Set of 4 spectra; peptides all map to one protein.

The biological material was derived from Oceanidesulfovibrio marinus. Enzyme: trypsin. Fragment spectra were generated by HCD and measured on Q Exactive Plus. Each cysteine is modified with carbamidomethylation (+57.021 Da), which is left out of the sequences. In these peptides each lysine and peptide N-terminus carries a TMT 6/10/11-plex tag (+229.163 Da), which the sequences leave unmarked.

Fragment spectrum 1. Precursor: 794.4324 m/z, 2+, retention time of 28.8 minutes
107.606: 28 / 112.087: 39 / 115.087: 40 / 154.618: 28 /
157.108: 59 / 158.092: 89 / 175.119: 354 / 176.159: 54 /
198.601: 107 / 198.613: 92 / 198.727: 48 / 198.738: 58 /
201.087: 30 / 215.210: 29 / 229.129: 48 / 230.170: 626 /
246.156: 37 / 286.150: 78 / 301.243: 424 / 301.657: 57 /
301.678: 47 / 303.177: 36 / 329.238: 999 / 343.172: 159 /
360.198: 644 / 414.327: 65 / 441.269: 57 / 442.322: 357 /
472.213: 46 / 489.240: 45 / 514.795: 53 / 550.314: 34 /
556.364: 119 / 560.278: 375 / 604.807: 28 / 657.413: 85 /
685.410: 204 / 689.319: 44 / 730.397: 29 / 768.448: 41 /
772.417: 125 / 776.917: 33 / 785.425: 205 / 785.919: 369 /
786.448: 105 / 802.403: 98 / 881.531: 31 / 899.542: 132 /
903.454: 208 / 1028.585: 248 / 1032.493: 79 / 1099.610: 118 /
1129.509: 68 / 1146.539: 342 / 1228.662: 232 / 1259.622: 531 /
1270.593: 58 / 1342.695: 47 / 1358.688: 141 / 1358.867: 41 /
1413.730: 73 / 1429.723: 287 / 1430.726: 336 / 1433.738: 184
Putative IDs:
#1 VINETLEAEGGAR [99%]
Fragment assignments:
175.119 y1 +R
246.156 y2 +A
303.177 y3 +G
360.198 y4 +G
489.240 y5 +E
560.278 y6 +A
689.319 y7 +E
802.403 y8 +L
903.454 y9 +T
1032.493 y10 +E
1146.539 y11 +N
1259.622 y12 +I
329.238 b1 +V
442.322 b2 +I
556.364 b3 +N
685.410 b4 +E
786.448 b5 +T
899.542 b6 +L
1028.585 b7 +E
1099.610 b8 +A
1228.662 b9 +E
1342.695 b11 +GG
1413.730 b12 +A
157.108 y1-H2O
158.092 y1-NH3
229.129 y2-NH3
286.150 y3-NH3
343.172 y4-NH3
472.213 y5-NH3
1129.509 y11-NH3
768.448 b5-H2O
881.531 b6-H2O
301.243 a1
414.327 a2
657.413 a4
785.425 prec-H2O^2+
785.919 prec-NH3^2+
201.087 internal-EA
112.087 imm R-NH3
230.170 intact tag

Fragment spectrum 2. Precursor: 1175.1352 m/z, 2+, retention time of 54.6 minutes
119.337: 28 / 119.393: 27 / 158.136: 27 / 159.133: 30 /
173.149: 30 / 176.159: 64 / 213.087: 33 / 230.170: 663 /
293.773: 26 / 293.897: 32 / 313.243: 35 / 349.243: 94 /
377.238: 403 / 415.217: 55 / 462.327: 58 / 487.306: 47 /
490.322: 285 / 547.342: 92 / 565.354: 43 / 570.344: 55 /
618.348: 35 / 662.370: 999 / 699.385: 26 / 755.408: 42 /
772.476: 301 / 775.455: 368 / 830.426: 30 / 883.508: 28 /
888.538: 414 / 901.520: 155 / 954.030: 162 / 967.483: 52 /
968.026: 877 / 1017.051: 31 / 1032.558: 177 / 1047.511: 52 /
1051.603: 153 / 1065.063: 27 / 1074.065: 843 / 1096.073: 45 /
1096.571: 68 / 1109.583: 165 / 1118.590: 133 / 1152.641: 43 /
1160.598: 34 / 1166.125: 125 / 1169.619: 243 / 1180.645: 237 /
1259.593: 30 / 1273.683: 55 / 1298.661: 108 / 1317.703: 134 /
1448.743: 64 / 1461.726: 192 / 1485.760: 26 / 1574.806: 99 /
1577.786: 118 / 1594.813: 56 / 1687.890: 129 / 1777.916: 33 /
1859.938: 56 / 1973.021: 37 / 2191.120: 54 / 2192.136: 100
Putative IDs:
#1 FLGDIIYEHMEKPDAI [99%]
Fragment assignments:
415.217 y4
772.476 y5 +K
901.520 y6 +E
1032.558 y7 +M
1169.619 y8 +H
1298.661 y9 +E
1461.726 y10 +Y
1574.806 y11 +I
1687.890 y12 +I
1859.938 y14 +GD
1973.021 y15 +L
377.238 b1 +F
490.322 b2 +L
547.342 b3 +G
662.370 b4 +D
775.455 b5 +I
888.538 b6 +I
1051.603 b7 +Y
1180.645 b8 +E
1317.703 b9 +H
1448.743 b10 +M
1577.786 b11 +E
968.026 b12^2+ +K
1074.065 b14^2+ +PD
1109.583 b15^2+ +A
883.508 y6-H2O
1065.063 b14-H2O^2+
349.243 a1
462.327 a2
1152.641 a8
1166.125 prec-H2O^2+
213.087 internal-PD
487.306 internal-EK
570.344 internal-KPD
618.348 internal-MEK
699.385 internal-EKPD
755.408 internal-HMEK
230.170 intact tag

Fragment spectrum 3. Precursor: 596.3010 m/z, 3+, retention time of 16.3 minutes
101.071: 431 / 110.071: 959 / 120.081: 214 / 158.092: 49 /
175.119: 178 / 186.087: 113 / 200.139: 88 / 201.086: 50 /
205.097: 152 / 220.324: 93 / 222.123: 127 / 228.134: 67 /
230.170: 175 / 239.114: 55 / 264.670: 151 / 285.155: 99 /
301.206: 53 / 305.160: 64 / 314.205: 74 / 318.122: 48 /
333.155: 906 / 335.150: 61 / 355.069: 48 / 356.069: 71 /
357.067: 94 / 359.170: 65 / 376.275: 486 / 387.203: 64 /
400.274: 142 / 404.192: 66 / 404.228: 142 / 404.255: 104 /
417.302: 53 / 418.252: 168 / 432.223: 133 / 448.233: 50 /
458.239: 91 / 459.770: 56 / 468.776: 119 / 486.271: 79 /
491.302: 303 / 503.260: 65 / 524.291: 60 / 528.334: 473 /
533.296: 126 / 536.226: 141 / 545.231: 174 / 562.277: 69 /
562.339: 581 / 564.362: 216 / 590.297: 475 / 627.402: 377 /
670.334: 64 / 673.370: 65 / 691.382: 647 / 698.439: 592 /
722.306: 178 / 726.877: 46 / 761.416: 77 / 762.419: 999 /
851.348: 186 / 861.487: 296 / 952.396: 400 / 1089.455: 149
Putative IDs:
#1 AVQVAHTECNLCR [99%]
Fragment assignments:
175.119 y1 +R
335.150 y2 +C
448.233 y3 +L
562.277 y4 +N
722.306 y5 +C
851.348 y6 +E
952.396 y7 +T
1089.455 y8 +H
545.231 y8^2+
301.206 b1 +A
400.274 b2 +V
528.334 b3 +Q
627.402 b4 +V
698.439 b5 +A
418.252 b6^2+ +H
468.776 b7^2+ +T
533.296 b8^2+ +E
670.334 b10^2+ +CN
726.877 b11^2+ +L
158.092 y1-NH3
318.122 y2-NH3
536.226 y8-H2O^2+
459.770 b7-H2O^2+
524.291 b8-H2O^2+
590.297 prec-H2O^3+
200.139 internal-VQ-CO
228.134 internal-VQ
239.114 internal-HT
101.071 imm Q
110.071 imm H
230.170 intact tag

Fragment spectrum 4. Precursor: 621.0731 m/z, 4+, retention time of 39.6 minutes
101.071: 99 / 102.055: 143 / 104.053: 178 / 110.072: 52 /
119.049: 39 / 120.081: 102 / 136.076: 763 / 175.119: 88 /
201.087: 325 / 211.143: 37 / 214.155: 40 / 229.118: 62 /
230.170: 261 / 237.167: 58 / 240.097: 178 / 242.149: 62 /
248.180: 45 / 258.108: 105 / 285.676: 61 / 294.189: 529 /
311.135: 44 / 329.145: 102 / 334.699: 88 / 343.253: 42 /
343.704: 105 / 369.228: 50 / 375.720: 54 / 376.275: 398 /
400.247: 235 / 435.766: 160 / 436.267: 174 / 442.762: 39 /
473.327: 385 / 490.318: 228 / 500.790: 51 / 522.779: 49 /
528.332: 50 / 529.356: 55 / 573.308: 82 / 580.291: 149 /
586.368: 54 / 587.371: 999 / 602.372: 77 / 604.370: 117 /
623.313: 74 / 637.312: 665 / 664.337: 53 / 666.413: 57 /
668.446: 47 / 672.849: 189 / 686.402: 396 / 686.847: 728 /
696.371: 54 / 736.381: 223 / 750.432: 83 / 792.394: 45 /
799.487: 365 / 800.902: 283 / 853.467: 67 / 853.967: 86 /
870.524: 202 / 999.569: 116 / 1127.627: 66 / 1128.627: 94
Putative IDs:
#1 TVVHAFCDNVVEMYPNK [99%]
Fragment assignments:
376.275 y1 +K
490.318 y2 +N
587.371 y3 +P
294.189 y3^2+
750.432 y4 +Y
375.720 y4^2+
529.356 b3 +TVV
666.413 b4 +H
369.228 b5^2+ +A
442.762 b6^2+ +F
522.779 b7^2+ +C
580.291 b8^2+ +D
637.312 b9^2+ +N
686.847 b10^2+ +V
736.381 b11^2+ +V
800.902 b12^2+ +E
285.676 y3-NH3^2+
792.394 b12-NH3^2+
229.118 internal-VE
329.145 internal-DNV
102.055 imm E
104.053 imm M
110.072 imm H
120.081 imm F
136.076 imm Y
230.170 intact tag

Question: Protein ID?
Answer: (Fe-S)-binding protein (DQK91_09065, A0A6P1ZGE9).

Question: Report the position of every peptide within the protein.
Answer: VINETLEAEGGAR (40-52), AVQVAHTECNLCR (110-122), TVVHAFCDNVVEMYPNK (352-368), FLGDIIYEHMEKPDAI (436-451).

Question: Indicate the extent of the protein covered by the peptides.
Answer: The sequence coverage is 59 of 451 residues, equal to 13%.